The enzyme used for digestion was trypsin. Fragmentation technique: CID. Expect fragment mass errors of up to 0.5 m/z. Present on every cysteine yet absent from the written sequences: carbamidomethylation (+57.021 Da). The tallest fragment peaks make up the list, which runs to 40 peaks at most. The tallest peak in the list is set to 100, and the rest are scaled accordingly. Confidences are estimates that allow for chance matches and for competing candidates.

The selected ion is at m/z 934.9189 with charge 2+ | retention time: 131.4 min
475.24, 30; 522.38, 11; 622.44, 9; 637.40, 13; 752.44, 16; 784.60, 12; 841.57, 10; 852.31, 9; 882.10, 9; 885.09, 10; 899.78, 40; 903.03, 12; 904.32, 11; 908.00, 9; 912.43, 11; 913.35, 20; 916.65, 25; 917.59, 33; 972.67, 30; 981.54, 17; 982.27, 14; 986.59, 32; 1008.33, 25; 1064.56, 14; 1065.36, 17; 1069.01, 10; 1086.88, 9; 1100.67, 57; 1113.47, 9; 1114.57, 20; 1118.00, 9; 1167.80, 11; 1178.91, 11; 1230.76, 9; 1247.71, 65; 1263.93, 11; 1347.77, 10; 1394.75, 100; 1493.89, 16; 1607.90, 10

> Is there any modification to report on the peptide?
Yes, this peptide carries oxidation on M1.

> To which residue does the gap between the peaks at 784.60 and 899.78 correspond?
A difference of 115.18 is observed; it matches aspartate (D), residue mass 115.03.

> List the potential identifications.
M(+15.99)NNVFFNSDFDSIFR
Confidence: 99%
Other candidates: none

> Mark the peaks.
475.24 (b4), 522.38 (y4), 622.44 (b5), 637.40 (y5), 752.44 (b6-NH3), 784.60 (y6), 899.78 (y7), 986.59 (y8), 1100.67 (y9), 1230.76 (y10-NH3), 1247.71 (y10), 1347.77 (b11), 1394.75 (y11), 1493.89 (y12), 1607.90 (y13)

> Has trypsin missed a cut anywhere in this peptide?
The peptide contains none.

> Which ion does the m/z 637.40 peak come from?
The identity of the m/z 637.40 peak is y5: the last 5 residues (DSIFR), charge 1+.

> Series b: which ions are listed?
b4, b5 and b11.